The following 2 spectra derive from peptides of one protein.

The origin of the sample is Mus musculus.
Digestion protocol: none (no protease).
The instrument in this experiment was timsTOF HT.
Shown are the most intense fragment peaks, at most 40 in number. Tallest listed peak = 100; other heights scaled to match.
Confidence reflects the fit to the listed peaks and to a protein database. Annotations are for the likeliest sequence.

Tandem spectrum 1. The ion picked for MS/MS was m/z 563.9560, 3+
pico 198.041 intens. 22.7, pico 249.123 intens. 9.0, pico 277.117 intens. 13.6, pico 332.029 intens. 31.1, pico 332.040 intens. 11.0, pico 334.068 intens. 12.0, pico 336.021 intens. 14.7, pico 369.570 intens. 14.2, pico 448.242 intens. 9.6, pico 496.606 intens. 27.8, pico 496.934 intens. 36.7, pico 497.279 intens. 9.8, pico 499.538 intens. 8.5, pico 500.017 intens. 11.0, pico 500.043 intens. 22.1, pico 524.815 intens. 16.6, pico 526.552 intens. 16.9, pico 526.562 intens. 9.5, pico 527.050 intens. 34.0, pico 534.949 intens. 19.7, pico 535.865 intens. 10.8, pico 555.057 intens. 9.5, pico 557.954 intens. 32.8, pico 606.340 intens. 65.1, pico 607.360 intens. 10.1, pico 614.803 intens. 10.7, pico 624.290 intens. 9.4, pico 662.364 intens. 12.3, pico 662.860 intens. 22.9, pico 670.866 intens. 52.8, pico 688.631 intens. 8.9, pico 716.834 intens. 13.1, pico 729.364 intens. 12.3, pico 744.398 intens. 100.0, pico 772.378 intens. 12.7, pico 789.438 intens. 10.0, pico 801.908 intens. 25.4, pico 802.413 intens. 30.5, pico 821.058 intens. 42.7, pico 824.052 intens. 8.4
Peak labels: 524.815 y8²⁺ | 606.340 y9²⁺ | 670.866 y10²⁺ | 744.398 y11²⁺ | 801.908 y12²⁺ | 772.378 b12²⁺ | 789.438 y6-H2O | 662.364 y10-NH3²⁺ | 557.954 parent-H2O³⁺ | 802.413 y12²⁺+i
Likeliest peptide: SDFEYKLDREFLK [confident, 99%]

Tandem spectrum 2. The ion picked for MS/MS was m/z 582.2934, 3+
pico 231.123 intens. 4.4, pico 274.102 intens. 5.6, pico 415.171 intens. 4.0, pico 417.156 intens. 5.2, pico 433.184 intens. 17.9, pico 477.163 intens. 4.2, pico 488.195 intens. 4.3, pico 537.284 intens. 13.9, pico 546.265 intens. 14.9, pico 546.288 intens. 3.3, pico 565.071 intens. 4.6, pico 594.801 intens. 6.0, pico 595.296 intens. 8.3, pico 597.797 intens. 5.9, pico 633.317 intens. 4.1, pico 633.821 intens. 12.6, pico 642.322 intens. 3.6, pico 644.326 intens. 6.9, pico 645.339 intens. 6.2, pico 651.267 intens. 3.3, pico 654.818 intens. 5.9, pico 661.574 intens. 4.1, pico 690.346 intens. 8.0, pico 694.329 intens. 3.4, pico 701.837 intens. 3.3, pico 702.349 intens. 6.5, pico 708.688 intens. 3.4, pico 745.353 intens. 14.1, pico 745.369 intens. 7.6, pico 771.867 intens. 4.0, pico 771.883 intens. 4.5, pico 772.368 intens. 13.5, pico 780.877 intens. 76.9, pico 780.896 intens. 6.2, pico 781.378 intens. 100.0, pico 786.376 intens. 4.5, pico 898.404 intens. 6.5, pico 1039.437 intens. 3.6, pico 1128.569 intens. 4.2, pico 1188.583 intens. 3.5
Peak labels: 433.184 y3 | 546.265 y4 | 645.339 y5 | 537.284 y8²⁺ | 1188.583 y9 | 594.801 y9²⁺ | 644.326 y10²⁺ | 701.837 y11²⁺ | 745.353 y12²⁺ | 780.877 y13²⁺ | 415.171 y3-H2O | 771.867 y13-H2O²⁺ | 772.368 y13-NH3²⁺ | 274.102 ASD internal | 781.378 y13²⁺+i
Likeliest peptide: AIASDVDYKHVLHNY [confident, 99%]

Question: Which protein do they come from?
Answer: Nebulin (Neb, A0A571BF58).